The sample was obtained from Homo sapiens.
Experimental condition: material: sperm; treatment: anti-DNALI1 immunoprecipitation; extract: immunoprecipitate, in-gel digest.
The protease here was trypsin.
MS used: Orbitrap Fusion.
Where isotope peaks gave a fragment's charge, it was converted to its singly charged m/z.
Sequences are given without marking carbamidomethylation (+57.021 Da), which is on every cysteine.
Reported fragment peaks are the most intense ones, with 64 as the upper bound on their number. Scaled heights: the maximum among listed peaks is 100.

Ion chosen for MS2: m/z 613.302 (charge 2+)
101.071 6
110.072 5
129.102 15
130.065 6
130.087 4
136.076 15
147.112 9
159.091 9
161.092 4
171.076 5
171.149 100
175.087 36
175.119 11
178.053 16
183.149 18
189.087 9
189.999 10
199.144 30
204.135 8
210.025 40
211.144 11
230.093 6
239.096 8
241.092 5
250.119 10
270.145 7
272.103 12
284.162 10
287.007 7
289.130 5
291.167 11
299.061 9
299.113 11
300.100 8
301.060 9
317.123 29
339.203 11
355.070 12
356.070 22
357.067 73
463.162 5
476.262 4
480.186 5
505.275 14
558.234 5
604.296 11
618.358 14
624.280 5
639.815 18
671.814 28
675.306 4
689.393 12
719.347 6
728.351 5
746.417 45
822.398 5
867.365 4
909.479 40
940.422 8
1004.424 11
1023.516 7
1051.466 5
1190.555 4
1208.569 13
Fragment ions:
175.12,y1 +R
505.28,y5
618.36,y6 +L
689.39,y7 +A
746.42,y8 +G
909.48,y9 +Y
1023.52,y10 +N
317.12,b2 +W(ox)N
480.19,b3 +Y
299.11,b2-H2O
300.10,b2-NH3
463.16,b3-NH3
175.09,a1
289.13,a2
604.30,p-H2O^2
136.08,Imm-Y
159.09,Imm-W
Call: W(ox)NYGALSSGVR, probability 0.90
Elemental formula: C54H80N16O17 | Calculated monoisotopic mass: 1224.5887 Da | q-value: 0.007 | Neutral mass: 1224.589 Da | Residues the ladder does not order: S7-V10